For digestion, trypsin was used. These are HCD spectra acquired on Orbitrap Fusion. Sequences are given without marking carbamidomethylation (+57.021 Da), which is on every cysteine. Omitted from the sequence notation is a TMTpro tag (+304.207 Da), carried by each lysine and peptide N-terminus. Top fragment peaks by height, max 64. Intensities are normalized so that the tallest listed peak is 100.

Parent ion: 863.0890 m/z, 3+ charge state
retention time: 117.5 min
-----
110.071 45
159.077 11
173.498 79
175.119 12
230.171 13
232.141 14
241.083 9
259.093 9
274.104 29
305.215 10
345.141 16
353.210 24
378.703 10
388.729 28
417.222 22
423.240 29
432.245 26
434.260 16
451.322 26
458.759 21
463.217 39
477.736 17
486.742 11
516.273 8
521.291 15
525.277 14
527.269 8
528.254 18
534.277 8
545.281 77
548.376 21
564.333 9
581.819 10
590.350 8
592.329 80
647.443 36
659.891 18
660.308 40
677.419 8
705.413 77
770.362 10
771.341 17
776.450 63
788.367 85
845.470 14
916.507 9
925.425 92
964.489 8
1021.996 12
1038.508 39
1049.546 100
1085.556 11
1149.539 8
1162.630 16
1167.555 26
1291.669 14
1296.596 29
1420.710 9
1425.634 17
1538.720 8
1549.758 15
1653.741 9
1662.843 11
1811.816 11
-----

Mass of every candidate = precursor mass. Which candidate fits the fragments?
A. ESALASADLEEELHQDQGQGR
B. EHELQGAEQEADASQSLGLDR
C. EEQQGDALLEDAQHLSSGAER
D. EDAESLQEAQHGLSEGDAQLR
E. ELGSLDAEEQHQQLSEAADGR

Candidate A, ESALASADLEEELHQDQGQGR.

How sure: 99%
Fragment matches: 110.071: immonium H; 159.077: int SA; 175.119: y1; 232.141: y2; 241.083: int EE-H2O; 259.093: int EE; 274.104: int SAD; 305.215: whole tag; 345.141: int ASAD; 417.222: y4; 434.260: b1; 463.217: y8 2+; 521.291: b2; 528.254: y5-NH3; 545.281: y5; 564.333: a3; 592.329: b3; 660.308: y6; 677.419: a4; 705.413: b4; 770.362: y7-H2O; 771.341: y7-NH3; 776.450: b5; 788.367: y7; 845.470: b6-H2O; 916.507: b7-H2O; 925.425: y8; 964.489: b15 2+; 1021.996: b16 2+; 1038.508: y9; 1049.546: b8; 1149.539: y10-H2O; 1162.630: b9; 1167.555: y10; 1291.669: b10; 1296.596: y11; 1420.710: b11; 1425.634: y12; 1538.720: y13; 1549.758: b12; 1653.741: y14; 1662.843: b13; 1811.816: y16